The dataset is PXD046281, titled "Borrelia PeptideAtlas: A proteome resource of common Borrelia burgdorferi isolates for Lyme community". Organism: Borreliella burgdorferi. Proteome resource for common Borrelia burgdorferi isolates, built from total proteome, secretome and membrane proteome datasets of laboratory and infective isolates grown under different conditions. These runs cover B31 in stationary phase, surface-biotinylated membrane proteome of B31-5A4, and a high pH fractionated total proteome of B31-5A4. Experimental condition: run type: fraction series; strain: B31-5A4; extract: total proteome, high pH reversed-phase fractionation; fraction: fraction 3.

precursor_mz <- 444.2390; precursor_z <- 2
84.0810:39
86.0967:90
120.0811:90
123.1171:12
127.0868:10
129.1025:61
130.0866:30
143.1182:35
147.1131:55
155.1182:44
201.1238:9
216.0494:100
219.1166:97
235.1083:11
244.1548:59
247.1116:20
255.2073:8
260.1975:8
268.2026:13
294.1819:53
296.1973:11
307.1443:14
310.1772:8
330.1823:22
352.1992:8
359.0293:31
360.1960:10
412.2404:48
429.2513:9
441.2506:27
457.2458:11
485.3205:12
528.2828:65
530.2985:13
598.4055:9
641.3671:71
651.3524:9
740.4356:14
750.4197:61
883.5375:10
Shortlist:
* M[+15.9949]VISFFK | 99%
Precursor mass error: +1.3 ppm; Backbone bonds with an ion: 6 of 6; Precursor neutral mass: 886.463 Da; Order not shown by the fragments: none
Explained peaks: {"147.1131": "y1+", "294.1819": "y2+", "441.2506": "y3+", "528.2828": "y4+", "641.3671": "y5+", "740.4356": "y6+", "247.1116": "b2+", "360.1960": "b3+", "129.1025": "y1-H2O+", "130.0866": "y1-NH3+", "296.1973": "b3-CH4SO+", "530.2985": "b5-CH4SO+", "219.1166": "a2+", "412.2404": "parent-CH4SO++", "201.1238": "int. IS", "235.1083": "int. SF", "84.0810": "immonium K-NH3", "86.0967": "immonium L/I", "120.0811": "immonium F"}